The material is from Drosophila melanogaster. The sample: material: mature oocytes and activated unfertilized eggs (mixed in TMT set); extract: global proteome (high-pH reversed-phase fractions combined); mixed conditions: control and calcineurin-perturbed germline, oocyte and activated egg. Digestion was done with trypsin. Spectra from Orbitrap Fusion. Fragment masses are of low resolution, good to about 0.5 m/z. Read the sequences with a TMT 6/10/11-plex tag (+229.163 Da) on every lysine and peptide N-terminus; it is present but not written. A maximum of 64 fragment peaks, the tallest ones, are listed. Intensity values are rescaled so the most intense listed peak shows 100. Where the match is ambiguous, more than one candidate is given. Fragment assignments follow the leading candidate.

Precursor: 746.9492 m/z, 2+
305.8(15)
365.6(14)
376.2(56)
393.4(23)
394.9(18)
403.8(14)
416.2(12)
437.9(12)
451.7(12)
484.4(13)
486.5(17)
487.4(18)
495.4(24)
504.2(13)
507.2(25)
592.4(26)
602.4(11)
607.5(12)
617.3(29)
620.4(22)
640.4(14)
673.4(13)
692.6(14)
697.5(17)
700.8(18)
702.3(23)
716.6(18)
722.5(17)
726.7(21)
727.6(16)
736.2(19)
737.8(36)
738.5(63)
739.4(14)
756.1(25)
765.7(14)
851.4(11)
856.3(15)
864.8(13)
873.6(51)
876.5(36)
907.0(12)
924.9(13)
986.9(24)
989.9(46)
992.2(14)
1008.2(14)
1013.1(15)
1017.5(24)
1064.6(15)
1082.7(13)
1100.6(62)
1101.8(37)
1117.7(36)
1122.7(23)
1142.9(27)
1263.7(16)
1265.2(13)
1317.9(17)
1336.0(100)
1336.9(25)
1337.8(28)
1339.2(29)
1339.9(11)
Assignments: 376.2 y1+ +K, 504.2 y2+ +Q, 617.3 y3+ +L, 873.6 y5+ +QQ, 986.9 y6+ +L, 1100.6 y7+ +N, 393.4 b1+ +Y, 507.2 b2+ +N, 620.4 b3+ +L, 876.5 b5+ +QQ, 989.9 b6+ +L, 1117.7 b7+ +Q, 487.4 y2-NH3+, 602.4 b3-H2O+, 592.4 a3+, 737.8 precursor-H2O++, 1101.8 y7+ isotope
Putative IDs:
1. YNLQQLQK: 0.95
Molecular formula: C62[13C]8H115N15[15N]2O18
Error: +1.6 ppm
Share of listed intensity explained: 38%
Bonds covered: 6 of 7
Observed mass: 1491.884 Da